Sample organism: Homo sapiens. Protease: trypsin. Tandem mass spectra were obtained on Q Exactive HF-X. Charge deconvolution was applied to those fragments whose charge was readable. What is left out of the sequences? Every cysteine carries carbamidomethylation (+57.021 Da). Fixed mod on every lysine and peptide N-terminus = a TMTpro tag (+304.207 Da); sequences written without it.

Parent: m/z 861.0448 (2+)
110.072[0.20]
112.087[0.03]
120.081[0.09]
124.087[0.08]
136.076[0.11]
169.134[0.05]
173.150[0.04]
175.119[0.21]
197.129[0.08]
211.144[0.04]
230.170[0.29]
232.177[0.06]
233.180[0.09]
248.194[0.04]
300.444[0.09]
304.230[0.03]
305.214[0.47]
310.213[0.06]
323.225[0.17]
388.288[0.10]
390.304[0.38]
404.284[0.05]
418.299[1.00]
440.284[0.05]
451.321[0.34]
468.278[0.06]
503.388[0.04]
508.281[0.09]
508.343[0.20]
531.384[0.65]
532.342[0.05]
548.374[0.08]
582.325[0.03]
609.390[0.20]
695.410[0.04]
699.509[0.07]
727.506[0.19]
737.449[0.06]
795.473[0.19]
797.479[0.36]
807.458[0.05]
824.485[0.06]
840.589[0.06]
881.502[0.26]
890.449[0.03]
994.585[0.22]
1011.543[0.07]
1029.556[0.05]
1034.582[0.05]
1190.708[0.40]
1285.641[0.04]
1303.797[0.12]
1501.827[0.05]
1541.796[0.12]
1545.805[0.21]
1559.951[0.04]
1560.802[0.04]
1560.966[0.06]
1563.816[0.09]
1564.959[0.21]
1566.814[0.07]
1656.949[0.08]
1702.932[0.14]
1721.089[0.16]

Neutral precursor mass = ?
The m/z less the proton mass (1.00728), all multiplied by 2, is 1720.075 Da.

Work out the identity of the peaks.
  451.32 y1
  508.34 y2
  609.39 y3
  737.45 y4
  824.49 y5
  881.50 y6
  994.59 y7
  1190.71 y9
  1303.80 y10
  418.30 b1
  531.38 b2
  727.51 b4
  840.59 b5
  807.46 y5-NH3
  390.30 a1
  503.39 a2
  699.51 a4
  1721.09 p
  169.13 internal-PV-CO
  197.13 internal-PV
  211.14 internal-LP
  310.21 internal-LPV
  582.33 internal-PVLGSQ
  305.21 cleaved tag

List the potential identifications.
ILPVLGSQTGK
Estimated probability: 0.99
Alternative assignments: n/a

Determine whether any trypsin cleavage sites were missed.
No.

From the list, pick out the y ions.
y1, y2, y3, y4, y5, y6, y7, y9 and y10.